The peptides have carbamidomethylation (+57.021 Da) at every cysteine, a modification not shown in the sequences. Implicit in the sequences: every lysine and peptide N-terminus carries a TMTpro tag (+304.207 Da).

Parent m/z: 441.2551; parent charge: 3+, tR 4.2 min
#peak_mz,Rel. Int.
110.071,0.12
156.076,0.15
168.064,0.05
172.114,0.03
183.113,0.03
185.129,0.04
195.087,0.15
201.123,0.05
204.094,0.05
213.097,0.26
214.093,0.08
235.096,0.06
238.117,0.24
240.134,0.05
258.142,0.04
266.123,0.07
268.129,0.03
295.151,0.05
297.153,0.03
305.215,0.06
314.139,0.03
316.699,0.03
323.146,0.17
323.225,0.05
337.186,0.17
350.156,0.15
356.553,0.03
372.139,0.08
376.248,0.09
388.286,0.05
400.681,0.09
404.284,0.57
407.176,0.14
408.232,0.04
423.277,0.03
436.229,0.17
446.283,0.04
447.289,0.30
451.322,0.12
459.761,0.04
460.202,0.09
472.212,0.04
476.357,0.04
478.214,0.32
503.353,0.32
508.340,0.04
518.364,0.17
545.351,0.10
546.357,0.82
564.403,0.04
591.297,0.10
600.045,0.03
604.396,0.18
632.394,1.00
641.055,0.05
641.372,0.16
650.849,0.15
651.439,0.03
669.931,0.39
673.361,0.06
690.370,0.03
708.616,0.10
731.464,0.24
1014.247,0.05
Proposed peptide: VVEVLAGHGH (prob. 0.99)
Formula: C53[13C]7H97N15[15N]2O16
Theoretical neutral mass: 1320.7475 Da
Explained intensity: 48%
Bond coverage: 9 of 9
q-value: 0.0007
Protein match: Fatty acid synthase (FASN, P49327)
Protein's organism: Homo sapiens
Neutral mass: 1320.743 Da
Cleavage: one end was not made by the enzyme
What each peak is: immonium H at 110.071, y(1) at 156.076, int. LA at 185.129, y(2)-H2O at 195.087, y(4)(2+) at 204.094, y(2) at 213.097, int. AGH at 266.123, tag ion at 305.215, int. AGHG at 323.146, y(3) at 350.156, b(1) at 404.284, y(4) at 407.176, y(5) at 478.214, b(2) at 503.353, y(6) at 591.297, a(3) at 604.396, b(3) at 632.394, y(7) at 690.370, b(4) at 731.464

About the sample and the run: The sample was obtained from Homo sapiens. The sample: run type: fraction series; material: spinal cord tissue; extract: high-pH reversed-phase peptide fraction; fraction: 86. Proteins were cut into peptides with trypsin. The peptide ions were fragmented by HCD; the mass spectrometer was Orbitrap Astral.